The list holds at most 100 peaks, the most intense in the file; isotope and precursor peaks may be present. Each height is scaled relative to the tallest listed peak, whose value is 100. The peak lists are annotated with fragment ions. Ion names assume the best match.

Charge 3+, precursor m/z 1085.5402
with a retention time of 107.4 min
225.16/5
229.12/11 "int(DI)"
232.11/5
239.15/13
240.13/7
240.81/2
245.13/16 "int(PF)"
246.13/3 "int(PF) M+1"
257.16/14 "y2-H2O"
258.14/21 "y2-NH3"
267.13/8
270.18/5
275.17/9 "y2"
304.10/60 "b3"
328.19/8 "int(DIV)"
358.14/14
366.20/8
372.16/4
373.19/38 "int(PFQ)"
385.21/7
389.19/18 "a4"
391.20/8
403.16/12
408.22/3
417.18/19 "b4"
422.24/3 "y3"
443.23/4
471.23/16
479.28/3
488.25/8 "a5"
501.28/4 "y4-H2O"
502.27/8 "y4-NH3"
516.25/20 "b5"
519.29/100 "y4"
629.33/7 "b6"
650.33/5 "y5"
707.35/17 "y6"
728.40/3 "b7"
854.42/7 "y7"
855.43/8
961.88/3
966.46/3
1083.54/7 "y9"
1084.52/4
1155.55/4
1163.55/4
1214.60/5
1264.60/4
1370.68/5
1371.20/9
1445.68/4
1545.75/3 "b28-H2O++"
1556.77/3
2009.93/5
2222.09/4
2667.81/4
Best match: GMDIVIVTTANTDEEARELLTQFGMPFQK
Reliability: strong, 90%
Modifications: none
Calculated mass: 3253.5999 Da
Precursor error: -0.3 ppm
Explained intensity: 68%
Bond coverage: 12 of 28
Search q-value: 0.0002
Protein: Large ribosomal subunit protein uL5 (rplE, A0A0B6ANK8)
Location: 151-179
Organism: Priestia megaterium
Measured neutral mass: 3253.599 Da
Stretches of unproven order: G1-D3, T8-L20, T21-Q22, Q28-K29

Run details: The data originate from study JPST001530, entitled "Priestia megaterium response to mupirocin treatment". Biological source: Priestia megaterium NBRC 15308 = ATCC 14581. Sample conditions: strain: NBRC 15308 (ATCC 14581). Protease for the digest: trypsin. The data come from Q Exactive.